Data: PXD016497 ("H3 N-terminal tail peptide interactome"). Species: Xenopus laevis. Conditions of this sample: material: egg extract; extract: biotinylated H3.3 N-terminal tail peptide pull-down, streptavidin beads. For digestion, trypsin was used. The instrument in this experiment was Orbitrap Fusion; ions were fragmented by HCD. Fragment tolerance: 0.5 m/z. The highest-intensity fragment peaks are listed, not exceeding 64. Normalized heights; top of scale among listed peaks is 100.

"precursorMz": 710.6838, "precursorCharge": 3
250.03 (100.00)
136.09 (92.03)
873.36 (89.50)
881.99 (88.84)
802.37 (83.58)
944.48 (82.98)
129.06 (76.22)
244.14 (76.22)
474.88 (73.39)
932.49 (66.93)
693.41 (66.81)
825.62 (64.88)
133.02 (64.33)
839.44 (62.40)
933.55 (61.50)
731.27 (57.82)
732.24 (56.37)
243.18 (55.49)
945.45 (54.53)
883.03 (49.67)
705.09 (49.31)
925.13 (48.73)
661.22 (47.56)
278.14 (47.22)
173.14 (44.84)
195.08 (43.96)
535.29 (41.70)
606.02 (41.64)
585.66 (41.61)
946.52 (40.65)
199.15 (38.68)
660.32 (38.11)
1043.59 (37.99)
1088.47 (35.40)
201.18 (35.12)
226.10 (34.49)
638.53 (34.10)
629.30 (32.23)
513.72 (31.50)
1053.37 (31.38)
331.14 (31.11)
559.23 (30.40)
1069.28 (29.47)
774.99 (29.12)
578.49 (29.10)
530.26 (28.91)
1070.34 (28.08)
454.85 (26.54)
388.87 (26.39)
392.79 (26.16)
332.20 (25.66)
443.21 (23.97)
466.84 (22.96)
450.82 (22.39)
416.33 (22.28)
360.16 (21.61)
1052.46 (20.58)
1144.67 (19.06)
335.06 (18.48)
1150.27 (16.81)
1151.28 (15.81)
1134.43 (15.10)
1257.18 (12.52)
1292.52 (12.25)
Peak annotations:
y1-H2O	129.06
immonium Y	136.09
a2	250.03
b2	278.14
b3	335.06
b10-H2O^2	535.29
y5	559.23
b12^2	629.30
y6	660.32
y7	731.27
y8	802.37
y9	873.36
y10	944.48
y10 isotope	945.45
y11	1043.59
b10-H2O	1069.28
y12	1144.67
Top hit: NYGSYGSQETVAAAATADLLK
P(correct): 99%
Lower-ranked matches: none close
Modifications: none
Chemical formula: C92H144N24O34
Theoretical neutral mass: 2129.0277 Da
Bond coverage: 10 of 20
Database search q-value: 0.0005
Source protein: Secretory carrier-associated membrane protein (scamp3.L, Q6DDF8)
Position in protein: 82-102
Taxon: Xenopus laevis
Precursor neutral mass: 2129.030 Da
Order not shown by the fragments: N1-Y2, S4-E9, A17-K21